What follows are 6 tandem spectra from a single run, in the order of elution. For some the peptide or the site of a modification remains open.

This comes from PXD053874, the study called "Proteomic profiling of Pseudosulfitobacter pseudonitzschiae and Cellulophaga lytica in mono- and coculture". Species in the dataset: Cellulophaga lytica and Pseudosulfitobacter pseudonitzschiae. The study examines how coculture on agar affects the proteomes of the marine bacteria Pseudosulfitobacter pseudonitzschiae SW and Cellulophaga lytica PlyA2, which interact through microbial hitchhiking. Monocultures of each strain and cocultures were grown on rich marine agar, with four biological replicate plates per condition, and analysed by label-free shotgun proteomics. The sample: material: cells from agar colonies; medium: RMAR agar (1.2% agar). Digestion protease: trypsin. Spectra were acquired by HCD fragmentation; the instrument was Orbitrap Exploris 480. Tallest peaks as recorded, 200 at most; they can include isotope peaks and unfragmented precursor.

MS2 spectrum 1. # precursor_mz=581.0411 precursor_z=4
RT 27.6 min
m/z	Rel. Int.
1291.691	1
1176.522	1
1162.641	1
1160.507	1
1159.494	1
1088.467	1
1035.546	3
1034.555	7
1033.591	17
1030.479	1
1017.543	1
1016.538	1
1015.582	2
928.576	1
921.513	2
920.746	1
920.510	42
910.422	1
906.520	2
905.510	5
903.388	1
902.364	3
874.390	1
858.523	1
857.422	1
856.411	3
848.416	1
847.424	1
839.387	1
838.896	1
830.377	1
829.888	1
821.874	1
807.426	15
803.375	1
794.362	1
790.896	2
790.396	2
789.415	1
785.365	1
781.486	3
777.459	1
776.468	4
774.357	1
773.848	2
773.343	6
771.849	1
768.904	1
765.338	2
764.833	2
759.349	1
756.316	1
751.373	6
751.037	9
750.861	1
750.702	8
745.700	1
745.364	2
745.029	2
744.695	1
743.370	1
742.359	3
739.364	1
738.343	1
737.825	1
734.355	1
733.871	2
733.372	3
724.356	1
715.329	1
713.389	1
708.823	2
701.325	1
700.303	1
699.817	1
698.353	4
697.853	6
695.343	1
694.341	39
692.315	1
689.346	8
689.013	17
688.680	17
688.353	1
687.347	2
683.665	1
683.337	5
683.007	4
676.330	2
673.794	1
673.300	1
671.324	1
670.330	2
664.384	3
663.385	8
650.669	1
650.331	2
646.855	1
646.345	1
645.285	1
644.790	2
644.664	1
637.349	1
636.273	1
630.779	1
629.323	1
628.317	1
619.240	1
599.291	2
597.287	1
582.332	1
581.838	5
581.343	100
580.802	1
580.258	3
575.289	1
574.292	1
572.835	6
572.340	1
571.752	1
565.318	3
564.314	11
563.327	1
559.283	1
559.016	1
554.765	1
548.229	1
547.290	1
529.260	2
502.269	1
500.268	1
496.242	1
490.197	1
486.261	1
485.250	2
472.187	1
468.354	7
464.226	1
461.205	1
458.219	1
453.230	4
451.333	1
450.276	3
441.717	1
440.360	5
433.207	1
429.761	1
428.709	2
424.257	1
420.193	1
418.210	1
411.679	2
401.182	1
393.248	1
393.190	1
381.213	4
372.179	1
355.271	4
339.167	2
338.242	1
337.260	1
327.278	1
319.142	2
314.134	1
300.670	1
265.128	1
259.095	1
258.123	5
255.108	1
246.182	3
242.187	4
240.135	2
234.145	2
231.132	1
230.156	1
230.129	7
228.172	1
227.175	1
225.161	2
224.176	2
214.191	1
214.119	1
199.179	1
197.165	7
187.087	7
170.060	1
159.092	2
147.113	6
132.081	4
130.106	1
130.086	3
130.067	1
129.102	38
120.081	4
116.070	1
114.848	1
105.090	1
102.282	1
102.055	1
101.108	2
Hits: {"AWDRVNNACEKEEIVNGFVK": "90%"}
Peak labels:
mz,ion
147.113,y1+
246.182,y2+
393.248,y3+
450.276,y4+
564.314,y5+
663.385,y6+
776.468,y7+
905.510,y8+
1034.555,y9+
1162.641,y10+
1291.691,y11+
646.345,y11++
697.853,y12++
733.372,y13++
790.396,y14++
847.424,y15++
650.331,y17+++
688.680,y18+++
750.702,y19+++
258.123,b2+
529.260,b4+
265.128,b4++
628.317,b5+
742.359,b6+
856.411,b7+
428.709,b7++
464.226,b8++
1159.494,b10+
708.823,b12++
773.343,b13++
829.888,b14++
129.102,y1-H2O+
130.086,y1-NH3+
228.172,y2-H2O+
547.290,y5-NH3+
1016.538,y9-H2O+
1017.543,y9-NH3+
637.349,y11-H2O++
838.896,y15-NH3++
724.356,b6-H2O+
839.387,b7-NH3+
420.193,b7-NH3++
910.422,b8-NH3+
699.817,b12-H2O++
700.303,b12-NH3++
764.833,b13-NH3++
230.129,a2+
319.142,int(NGF)
372.179,int(EEI)
418.210,int(VNGF)
458.219,int(WDR)
485.250,int(DRVN)
490.197,int(CEKE)
500.268,int(KEEI)
101.108,immonium K
102.055,immonium E
120.081,immonium F
159.092,immonium W
130.106,y1-H2O+ iso1
231.132,a2+ iso1
565.318,y5+ iso1
629.323,b5+ iso1
650.669,y17+++ iso1
664.384,y6+ iso1
689.013,y18+++ iso1
689.346,y18+++ iso2
698.353,y12++ iso1
733.871,y13++ iso1
751.037,y19+++ iso1
751.373,y19+++ iso2
765.338,b13-NH3++ iso1
773.848,b13++ iso1
774.357,b13++ iso2
790.896,y14++ iso1
857.422,b7+ iso1
906.520,y8+ iso1
1160.507,b10+ iso1

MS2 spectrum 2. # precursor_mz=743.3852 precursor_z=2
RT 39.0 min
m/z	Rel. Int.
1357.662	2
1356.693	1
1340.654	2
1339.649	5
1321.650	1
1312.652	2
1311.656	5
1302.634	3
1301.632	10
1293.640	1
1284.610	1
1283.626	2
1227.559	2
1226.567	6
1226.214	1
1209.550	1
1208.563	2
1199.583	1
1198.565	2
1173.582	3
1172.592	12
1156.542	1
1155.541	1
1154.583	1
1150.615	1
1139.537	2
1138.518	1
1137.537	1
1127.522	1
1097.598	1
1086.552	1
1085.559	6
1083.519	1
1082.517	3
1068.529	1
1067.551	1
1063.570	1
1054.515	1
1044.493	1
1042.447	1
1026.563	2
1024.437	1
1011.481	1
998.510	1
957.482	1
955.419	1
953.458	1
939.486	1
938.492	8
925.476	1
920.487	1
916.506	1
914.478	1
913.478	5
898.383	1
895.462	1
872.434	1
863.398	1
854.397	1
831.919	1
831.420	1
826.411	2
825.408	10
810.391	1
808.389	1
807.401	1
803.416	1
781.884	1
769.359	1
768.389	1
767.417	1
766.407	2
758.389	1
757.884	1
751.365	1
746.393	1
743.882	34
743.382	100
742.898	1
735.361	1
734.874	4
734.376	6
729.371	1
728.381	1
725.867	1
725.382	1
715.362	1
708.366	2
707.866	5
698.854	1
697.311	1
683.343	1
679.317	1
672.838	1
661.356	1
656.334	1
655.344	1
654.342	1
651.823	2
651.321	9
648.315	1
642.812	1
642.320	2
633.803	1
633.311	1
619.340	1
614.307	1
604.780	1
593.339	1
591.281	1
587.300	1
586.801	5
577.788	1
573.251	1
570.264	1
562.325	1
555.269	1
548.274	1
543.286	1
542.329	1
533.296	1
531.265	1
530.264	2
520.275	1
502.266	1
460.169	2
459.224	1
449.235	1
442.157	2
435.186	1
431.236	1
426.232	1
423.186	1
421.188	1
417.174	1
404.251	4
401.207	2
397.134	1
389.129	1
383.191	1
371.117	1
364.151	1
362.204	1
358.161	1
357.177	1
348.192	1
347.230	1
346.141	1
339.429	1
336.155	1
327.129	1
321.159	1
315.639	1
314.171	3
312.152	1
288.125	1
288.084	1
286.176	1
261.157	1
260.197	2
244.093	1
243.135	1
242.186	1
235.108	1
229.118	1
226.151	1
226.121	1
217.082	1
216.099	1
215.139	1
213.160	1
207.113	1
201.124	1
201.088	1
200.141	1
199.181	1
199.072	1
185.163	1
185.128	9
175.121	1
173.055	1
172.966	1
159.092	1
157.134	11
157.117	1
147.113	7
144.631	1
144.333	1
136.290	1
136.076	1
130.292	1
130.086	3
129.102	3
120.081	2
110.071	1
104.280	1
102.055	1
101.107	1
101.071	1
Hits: {"ALESFLGNVEGSLK with a sodium ion in place of a proton (+21.982 Da); the site is not settled": "90%"}
Peak labels:
mz,ion
147.113,y1+
260.197,y2+
347.230,y3+
404.251,y4+
555.269,y5+
654.342,y6+
768.389,y7+
825.408,y8+
938.492,y9+
1085.559,y10+
543.286,y10++
1172.592,y11+
586.801,y11++
1301.632,y12+
651.321,y12++
707.866,y13++
185.128,b2+
314.171,b3+
401.207,b4+
548.274,b5+
661.356,b6+
1082.517,b10+
1139.537,b11+
1226.567,b12+
1339.649,b13+
129.102,y1-H2O+
130.086,y1-NH3+
242.186,y2-H2O+
751.365,y7-NH3+
807.401,y8-H2O+
808.389,y8-NH3+
920.487,y9-H2O+
1067.551,y10-H2O+
1068.529,y10-NH3+
1154.583,y11-H2O+
577.788,y11-H2O++
1283.626,y12-H2O+
1284.610,y12-NH3+
642.320,y12-H2O++
642.812,y12-NH3++
698.854,y13-H2O++
383.191,b4-H2O+
530.264,b5-H2O+
913.478,b9-H2O+
1208.563,b12-H2O+
1209.550,b12-NH3+
1321.650,b13-H2O+
157.134,a2+
286.176,a3+
520.275,a5+
1054.515,a10+
1198.565,a12+
1311.656,a13+
734.376,precursor-H2O++
743.382,precursor++
199.072,int(ES-H2O)
201.124,int(SL)
207.113,int(SF-CO)
215.139,int(LE-CO)
217.082,int(ES)
235.108,int(SF)
243.135,int(LE)
346.141,int(ESF-H2O)
348.192,int(SFL)
364.151,int(ESF)
101.107,immonium K
102.055,immonium E
120.081,immonium F
531.265,b5-H2O+ iso1
587.300,y11++ iso1
651.823,y12++ iso1
655.344,y6+ iso1
708.366,y13++ iso1
734.874,precursor-H2O++ iso1
743.882,precursor++ iso1
826.411,y8+ iso1
914.478,b9-H2O+ iso1
1083.519,b10+ iso1
1302.634,y12+ iso1
1312.652,a13+ iso1
1340.654,b13+ iso1

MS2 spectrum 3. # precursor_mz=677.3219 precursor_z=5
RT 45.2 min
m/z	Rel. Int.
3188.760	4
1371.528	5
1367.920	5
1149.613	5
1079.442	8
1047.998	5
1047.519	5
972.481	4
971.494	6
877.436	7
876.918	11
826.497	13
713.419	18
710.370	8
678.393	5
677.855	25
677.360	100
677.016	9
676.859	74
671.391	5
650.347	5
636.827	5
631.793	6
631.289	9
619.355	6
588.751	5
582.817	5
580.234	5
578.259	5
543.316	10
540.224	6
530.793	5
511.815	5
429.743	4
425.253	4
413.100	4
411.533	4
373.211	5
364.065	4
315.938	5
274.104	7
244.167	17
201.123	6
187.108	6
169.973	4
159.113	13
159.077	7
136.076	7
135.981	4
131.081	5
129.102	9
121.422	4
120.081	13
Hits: {"TGDTMSDEKNPIVLESMDFPDPVIGIAVEPK with a calcium ion in place of two protons (+37.947 Da); the site is not settled": "40%"}
Peak labels:
mz,ion
244.167,y2+
373.211,y3+
187.108,y3++
543.316,y5+
713.419,y7+
826.497,y8+
511.815,y10++
636.827,y12++
710.370,y13++
876.918,y16++
1047.519,y19++
159.077,b2+
274.104,b3+
1079.442,b10+
540.224,b10++
588.751,b11++
129.102,y1-H2O+
580.234,b11-NH3++
131.081,a2+
120.081,immonium F

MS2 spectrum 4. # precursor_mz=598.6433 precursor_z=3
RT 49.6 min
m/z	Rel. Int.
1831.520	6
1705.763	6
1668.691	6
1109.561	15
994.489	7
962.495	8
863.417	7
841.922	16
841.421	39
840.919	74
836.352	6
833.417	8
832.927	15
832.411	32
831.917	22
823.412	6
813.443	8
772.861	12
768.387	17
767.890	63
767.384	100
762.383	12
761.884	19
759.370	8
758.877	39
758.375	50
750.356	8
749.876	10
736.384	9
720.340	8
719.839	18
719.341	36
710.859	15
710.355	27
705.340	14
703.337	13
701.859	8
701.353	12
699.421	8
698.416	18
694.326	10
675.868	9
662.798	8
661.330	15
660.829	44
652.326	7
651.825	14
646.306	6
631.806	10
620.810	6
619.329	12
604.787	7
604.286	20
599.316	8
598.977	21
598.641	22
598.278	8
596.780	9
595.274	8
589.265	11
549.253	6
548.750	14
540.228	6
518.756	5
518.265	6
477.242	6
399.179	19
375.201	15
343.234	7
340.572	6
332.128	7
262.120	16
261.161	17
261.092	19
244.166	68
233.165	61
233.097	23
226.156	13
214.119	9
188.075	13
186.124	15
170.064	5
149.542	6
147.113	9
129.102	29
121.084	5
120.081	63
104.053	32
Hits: {"LFNVIGDAIDGLGNLPK + a calcium ion in place of two protons (+37.947 Da) (site open)": "90%"}
Peak labels:
mz,ion
147.113,y1+
244.166,y2+
698.416,y7+
813.443,y8+
604.286,y12++
660.829,y13++
767.384,y15++
840.919,y16++
261.161,b2+
375.201,b3+
129.102,y1-H2O+
226.156,y2-H2O+
651.825,y13-H2O++
701.353,y14-H2O++
758.375,y15-H2O++
831.917,y16-H2O++
832.411,y16-NH3++
233.165,a2+
598.641,precursor+++
186.124,int(NV-CO)
214.119,int(NV)
262.120,int(FN)
120.081,immonium F
121.084,immonium F iso1
598.977,precursor+++ iso1
599.316,precursor+++ iso2
604.787,y12++ iso1
652.326,y13-H2O++ iso1
661.330,y13++ iso1
699.421,y7+ iso1
701.859,y14-H2O++ iso1
758.877,y15-H2O++ iso1
767.890,y15++ iso1
768.387,y15++ iso2
841.421,y16++ iso1
841.922,y16++ iso2

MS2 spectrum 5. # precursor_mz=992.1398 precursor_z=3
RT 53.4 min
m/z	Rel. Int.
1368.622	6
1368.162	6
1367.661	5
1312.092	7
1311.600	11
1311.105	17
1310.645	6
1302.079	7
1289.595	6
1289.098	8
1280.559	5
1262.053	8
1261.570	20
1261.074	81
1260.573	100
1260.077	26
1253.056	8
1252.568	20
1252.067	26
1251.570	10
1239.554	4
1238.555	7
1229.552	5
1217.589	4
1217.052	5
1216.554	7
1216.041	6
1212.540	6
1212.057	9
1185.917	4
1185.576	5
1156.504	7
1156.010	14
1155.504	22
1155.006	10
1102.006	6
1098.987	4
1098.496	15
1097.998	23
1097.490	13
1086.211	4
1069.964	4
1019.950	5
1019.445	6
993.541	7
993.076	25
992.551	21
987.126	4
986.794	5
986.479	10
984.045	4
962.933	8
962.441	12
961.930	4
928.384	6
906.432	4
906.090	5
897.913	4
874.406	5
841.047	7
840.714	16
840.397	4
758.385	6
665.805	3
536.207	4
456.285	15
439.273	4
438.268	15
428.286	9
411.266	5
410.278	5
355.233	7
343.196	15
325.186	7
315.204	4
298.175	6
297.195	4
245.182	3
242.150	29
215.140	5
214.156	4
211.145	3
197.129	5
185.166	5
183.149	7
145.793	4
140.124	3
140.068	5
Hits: {"AGILTPIDGVDEGEHVTMLVMPVMLNNA and a calcium ion in place of two protons (+37.947 Da), position not fixed by the fragments": "40%"}
Peak labels:
mz,ion
758.385,y7+
961.930,y17++
1019.445,y18++
1097.490,y20++
1155.006,y21++
1260.077,y23++
242.150,b3+
355.233,b4+
456.285,b5+
1251.570,y23-NH3++
1302.079,y24-NH3++
438.268,b5-H2O+
214.156,a3+
428.286,a5+
986.479,precursor-NH3+++
439.273,b5-H2O+ iso1
1019.950,y18++ iso1
1097.998,y20++ iso1
1098.496,y20++ iso2
1155.504,y21++ iso1
1156.010,y21++ iso2
1156.504,y21++ iso3
1252.067,y23-NH3++ iso1
1252.568,y23-NH3++ iso2

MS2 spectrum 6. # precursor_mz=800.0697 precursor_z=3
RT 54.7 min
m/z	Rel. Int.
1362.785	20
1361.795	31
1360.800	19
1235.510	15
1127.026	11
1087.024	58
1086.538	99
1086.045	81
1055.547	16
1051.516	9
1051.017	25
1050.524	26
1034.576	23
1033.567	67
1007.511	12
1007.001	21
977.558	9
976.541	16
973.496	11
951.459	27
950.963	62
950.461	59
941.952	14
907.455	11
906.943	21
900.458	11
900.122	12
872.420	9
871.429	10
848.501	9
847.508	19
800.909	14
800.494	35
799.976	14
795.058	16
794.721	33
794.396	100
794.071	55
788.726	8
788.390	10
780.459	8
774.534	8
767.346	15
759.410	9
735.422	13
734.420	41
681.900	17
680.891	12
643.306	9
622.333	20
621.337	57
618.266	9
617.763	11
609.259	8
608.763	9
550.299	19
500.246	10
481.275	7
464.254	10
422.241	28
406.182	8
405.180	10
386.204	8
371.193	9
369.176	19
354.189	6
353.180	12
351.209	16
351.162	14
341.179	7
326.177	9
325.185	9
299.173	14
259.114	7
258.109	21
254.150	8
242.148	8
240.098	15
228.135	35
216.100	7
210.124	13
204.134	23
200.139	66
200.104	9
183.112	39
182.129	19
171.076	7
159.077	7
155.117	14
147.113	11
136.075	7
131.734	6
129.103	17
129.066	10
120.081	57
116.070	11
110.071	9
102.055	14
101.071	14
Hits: {"QVASISANNDETIGELIAQAFGK + a sodium ion in place of a proton (+21.982 Da) (site open)": "90%"}
Peak labels:
mz,ion
147.113,y1+
204.134,y2+
351.209,y3+
422.241,y4+
550.299,y5+
621.337,y6+
734.420,y7+
847.508,y8+
976.541,y9+
1033.567,y10+
871.429,y16++
906.943,y17++
950.461,y18++
1007.001,y19++
1050.524,y20++
1086.045,y21++
228.135,b2+
299.173,b3+
386.204,b4+
129.103,y1-H2O+
941.952,y18-NH3++
210.124,b2-H2O+
369.176,b4-NH3+
481.275,b5-H2O+
1235.510,b12-NH3+
101.071,a1+
200.139,a2+
794.071,precursor-H2O+++
794.396,precursor-NH3+++
159.077,int(AS)
200.104,int(AQ)
102.055,immonium E
120.081,immonium F
735.422,y7+ iso1
950.963,y18++ iso1
951.459,y18++ iso2
1007.511,y19++ iso1
1034.576,y10+ iso1
1051.017,y20++ iso1
1051.516,y20++ iso2
1086.538,y21++ iso1